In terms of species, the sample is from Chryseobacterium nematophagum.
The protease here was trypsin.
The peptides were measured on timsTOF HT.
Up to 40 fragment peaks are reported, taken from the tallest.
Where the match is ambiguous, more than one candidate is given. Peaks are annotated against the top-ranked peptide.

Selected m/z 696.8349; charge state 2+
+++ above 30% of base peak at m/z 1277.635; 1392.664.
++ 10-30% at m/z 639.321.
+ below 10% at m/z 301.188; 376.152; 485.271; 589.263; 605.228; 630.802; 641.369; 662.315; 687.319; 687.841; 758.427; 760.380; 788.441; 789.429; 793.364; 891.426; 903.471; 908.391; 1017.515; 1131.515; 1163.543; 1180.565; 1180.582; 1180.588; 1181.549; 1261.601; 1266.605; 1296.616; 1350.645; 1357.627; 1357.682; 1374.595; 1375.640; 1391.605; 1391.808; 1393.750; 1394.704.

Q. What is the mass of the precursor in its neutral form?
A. By the relation M = (m/z − 1.00728) × 2, M is 1391.655 Da.

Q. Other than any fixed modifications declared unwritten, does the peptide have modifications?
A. No reportable modification.

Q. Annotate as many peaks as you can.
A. y3 +PGK 301.188; y5 +PS 485.271; y6 +R 641.369; y7 +F 788.441; y8 +D 903.471; y9 +N 1017.515; y10 +Y 1180.582; y11 +P 1277.635; y11^2 639.321; b3 +DPY 376.152; b5 +ND 605.228; b7 +FR 908.391; y10-NH3 1163.543; y11-NH3^2 630.802; precursor 1392.664; PYNDFR internal 793.364

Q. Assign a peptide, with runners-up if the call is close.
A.
* DPYNDFRPSPGK	confident, 99%

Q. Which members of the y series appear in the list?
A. y3, y5, y6, y7, y8, y9, y10 and y11.

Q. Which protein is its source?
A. Biotin carboxylase (accC, A0A3M7L812), residues 341 to 352.

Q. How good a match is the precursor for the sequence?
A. A theoretical m/z of 696.8308 puts the error at +5.9 ppm.

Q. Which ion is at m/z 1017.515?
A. The peak at m/z 1017.515 is the ion y9, which here means the last 9 residues (NDFRPSPGK), charge 1+.